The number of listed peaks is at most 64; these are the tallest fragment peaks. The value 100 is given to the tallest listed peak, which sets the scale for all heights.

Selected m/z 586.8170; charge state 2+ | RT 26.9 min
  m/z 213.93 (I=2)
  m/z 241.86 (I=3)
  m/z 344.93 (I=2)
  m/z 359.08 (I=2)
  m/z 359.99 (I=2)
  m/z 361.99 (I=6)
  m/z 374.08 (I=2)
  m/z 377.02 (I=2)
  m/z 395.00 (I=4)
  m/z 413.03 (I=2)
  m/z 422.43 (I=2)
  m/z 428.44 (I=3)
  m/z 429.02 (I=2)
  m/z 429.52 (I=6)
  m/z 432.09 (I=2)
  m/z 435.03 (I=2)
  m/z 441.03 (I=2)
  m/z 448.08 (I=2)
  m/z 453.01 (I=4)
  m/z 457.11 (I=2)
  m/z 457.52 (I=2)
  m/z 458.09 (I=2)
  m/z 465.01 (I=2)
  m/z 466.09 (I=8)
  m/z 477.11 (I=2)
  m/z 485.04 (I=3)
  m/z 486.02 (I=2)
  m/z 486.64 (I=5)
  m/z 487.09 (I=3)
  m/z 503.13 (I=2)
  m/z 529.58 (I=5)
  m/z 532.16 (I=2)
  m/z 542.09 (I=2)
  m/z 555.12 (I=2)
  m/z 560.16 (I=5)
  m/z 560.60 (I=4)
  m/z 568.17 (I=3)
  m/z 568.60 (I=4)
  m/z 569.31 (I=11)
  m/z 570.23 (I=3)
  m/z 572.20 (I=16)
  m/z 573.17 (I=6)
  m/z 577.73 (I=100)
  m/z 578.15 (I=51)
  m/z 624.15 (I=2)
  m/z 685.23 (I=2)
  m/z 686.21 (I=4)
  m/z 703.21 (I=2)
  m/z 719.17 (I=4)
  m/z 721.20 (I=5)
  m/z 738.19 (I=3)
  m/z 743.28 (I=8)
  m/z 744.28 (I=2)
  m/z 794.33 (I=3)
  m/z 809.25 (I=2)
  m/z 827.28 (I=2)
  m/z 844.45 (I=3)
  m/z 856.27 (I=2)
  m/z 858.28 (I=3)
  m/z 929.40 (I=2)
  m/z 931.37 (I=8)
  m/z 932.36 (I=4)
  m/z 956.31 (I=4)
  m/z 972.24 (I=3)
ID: QISTGNPIGSAK
Confidence: moderate, 65%
Alternative assignments: QISTGNPLGSAK - very low, 30%
Observed mass: 1171.619 Da
Annotation for the first candidate: 361.99 is y4, 413.03 is b4-NH3, 466.09 is y10²⁺, 487.09 is b5, 572.20 is y6, 577.73 is precursor-H2O²⁺, 686.21 is y7, 743.28 is y8, 744.28 is y8 M+1, 794.33 is b8-NH3, 844.45 is y9, 931.37 is y10, 932.36 is y10 M+1

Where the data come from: The sample comes from Rhizobium cf. leguminosarum. Conditions of this sample: material: whole cell lysate; treatment: sulfoquinovose. The digesting enzyme was trypsin. Spectra were recorded on LTQ Orbitrap Elite using CID fragmentation. MS2 resolution: low (0.5 m/z tolerance).